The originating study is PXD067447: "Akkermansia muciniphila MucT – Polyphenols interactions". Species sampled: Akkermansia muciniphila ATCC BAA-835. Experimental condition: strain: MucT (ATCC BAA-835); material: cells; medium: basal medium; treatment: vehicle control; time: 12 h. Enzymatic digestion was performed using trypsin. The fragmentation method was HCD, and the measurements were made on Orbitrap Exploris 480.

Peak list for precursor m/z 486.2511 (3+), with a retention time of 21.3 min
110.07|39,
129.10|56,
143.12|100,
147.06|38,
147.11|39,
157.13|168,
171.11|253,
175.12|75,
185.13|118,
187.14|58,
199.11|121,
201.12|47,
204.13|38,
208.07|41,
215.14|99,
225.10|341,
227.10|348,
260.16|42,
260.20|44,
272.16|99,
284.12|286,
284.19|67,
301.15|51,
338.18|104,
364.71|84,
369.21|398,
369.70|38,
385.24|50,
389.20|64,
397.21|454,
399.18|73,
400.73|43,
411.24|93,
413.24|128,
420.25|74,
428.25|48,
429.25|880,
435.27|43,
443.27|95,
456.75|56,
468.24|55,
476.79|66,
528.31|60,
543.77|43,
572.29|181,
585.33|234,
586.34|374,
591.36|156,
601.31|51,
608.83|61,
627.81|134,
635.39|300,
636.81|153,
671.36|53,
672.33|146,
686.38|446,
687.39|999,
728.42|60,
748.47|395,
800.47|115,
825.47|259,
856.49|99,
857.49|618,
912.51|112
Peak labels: y1 at 175.12 | y3 at 435.27 | y5 at 591.36 | y6 at 728.42 | y6++ at 364.71 | y7 at 825.47 | y7++ at 413.24 | y8 at 912.51 | y8++ at 456.75 | y9++ at 543.77 | y10++ at 572.29 | y11++ at 636.81 | y12++ at 672.33 | b2 at 185.13 | y11-H2O++ at 627.81 | a2 at 157.13 | H immonium at 110.07
Match: LAEGC(+71.04)SPHGVIFR
Confidence in the match: 0.90
Mods: propionamide on C5; Formula: C64H101N19O18S; Explained intensity: 19%; Backbone bonds with an ion: 10 of 12; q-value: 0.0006; Protein's organism: Akkermansia muciniphila; Neutral mass: 1455.731 Da